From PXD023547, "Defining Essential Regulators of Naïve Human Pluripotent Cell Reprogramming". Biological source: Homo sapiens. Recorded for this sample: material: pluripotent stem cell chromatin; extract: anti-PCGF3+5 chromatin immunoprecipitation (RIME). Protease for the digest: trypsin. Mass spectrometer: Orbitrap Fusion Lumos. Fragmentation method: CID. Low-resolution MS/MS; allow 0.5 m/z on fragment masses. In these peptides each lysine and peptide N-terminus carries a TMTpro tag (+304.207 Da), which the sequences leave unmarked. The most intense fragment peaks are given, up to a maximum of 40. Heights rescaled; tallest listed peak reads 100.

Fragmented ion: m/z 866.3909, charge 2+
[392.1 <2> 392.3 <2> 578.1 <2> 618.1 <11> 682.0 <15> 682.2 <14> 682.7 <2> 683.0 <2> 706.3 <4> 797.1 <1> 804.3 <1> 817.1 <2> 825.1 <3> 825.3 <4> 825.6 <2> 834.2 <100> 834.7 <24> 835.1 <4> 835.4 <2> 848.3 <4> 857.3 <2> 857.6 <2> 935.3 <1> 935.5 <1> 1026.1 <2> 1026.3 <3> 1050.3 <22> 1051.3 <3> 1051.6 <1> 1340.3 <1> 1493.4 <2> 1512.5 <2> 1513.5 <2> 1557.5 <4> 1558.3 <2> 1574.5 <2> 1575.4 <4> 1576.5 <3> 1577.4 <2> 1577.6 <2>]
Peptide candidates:
#1 SWQGTADGGM[+15.9949]MDR | 50%
#2 SWQGTADGGMM[+15.9949]DR | 45%
The site of the modification is ambiguous.
Protein: Scaffold attachment factor B1 (SAFB, Q15424)
Position in protein: 832-844
Ions assigned under the best match: 392.1 [b1], 578.1 [b2], 682.0 [y6], 706.3 [b3], 1026.3 [y10], 1050.3 [b7], 1051.3 [b7 13C], 1557.5 [b12], 1558.3 [b12 13C]